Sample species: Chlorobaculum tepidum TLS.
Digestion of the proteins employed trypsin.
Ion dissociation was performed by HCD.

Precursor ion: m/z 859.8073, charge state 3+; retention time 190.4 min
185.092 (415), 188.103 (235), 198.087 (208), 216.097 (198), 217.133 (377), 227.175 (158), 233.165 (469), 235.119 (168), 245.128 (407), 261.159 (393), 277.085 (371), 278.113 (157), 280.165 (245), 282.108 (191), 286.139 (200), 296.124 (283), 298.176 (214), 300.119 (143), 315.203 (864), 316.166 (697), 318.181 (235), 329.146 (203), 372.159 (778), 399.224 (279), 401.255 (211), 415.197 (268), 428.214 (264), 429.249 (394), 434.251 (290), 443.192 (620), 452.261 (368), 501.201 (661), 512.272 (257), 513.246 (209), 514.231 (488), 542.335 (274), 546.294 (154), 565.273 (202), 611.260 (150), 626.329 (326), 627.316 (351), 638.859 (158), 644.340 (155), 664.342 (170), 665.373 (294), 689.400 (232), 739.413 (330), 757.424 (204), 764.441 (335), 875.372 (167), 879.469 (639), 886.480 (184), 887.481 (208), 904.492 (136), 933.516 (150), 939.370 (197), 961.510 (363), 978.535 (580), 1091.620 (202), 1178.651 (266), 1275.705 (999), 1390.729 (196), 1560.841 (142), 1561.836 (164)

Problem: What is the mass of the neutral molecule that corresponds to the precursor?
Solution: Neutral mass: 2576.400 Da; formula: (m/z − 1.00728) × 3.

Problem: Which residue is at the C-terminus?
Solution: Lysine [K].

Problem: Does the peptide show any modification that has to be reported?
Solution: No, nothing to report.

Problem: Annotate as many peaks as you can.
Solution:
- 185.092: SP internal
- 188.103: a2
- 198.087: b2-H2O
- 216.097: b2
- 217.133: PF-CO internal
- 227.175: LL internal
- 233.165: LF-CO internal
- 235.119: HP internal
- 245.128: PF internal
- 261.159: LF internal
- 282.108: DPS-H2O internal
- 286.139: GLD internal
- 296.124: b3-NH3
- 298.176: y3-NH3
- 300.119: DPS internal
- 315.203: y3
- 316.166: PFA internal
- 318.181: FLG internal
- 329.146: DVN internal
- 399.224: LGLD internal
- 428.214: VDVN internal
- 429.249: PFAL internal
- 434.251: y4-H2O
- 443.192: b4-NH3
- 452.261: y4
- 512.272: PSLVD internal
- 513.246: b5-H2O
- 514.231: b5-NH3
- 542.335: PFALL internal
- 626.329: b6-H2O
- 627.316: b6-NH3
- 644.340: b6
- 665.373: y6
- 689.400: PFALLF internal
- 739.413: b7-H2O
- 757.424: b7
- 764.441: y7
- 879.469: y8
- 886.480: b8-H2O
- 887.481: b8-H2O isotope
- 904.492: b8
- 961.510: y9-NH3
- 978.535: y9
- 1091.620: y10
- 1178.651: y11
- 1275.705: y12
- 1390.729: y13
- 1560.841: y15
- 1561.836: y15 isotope

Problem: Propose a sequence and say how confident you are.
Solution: QSPFALLFLGLDPSLVDVNVHPAK - 99%

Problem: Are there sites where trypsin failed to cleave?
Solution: None present.